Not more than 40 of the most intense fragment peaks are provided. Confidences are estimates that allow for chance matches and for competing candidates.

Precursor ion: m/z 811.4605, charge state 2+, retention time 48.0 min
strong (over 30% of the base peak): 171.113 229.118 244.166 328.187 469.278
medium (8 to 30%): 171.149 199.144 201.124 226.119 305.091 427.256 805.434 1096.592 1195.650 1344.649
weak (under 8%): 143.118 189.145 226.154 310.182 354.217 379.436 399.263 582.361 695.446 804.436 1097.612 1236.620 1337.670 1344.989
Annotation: 244.166 y2, 469.278 y4, 582.361 y5, 695.446 y6, 1096.592 y10, 229.118 b2, 328.187 b3, 427.256 b4, 226.154 y2-H2O, 201.124 a2, 399.263 a4, 171.149 internal-VV-CO, 199.144 internal-VV, 226.119 internal-PQ
Suggested sequence: VEVVVSNAELIPQPK
Match confidence: very high
Competing matches: -
Chemical formula: C73H124N18O23
Theoretical neutral mass: 1620.9087 Da
Precursor mass error: -1.4 ppm
Intensity explained: 72%
Bond coverage: 8 of 14
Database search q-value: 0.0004
Source protein: RRM domain-containing protein (SMACR_02477, A0A8S8ZGJ9)
Protein's organism: Sordaria macrospora
Observed mass: 1620.906 Da

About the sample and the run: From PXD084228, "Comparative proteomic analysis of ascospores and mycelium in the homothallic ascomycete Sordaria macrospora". The sample comes from Sordaria macrospora. Digestion: trypsin. How were the spectra acquired? On Q Exactive HF, using HCD.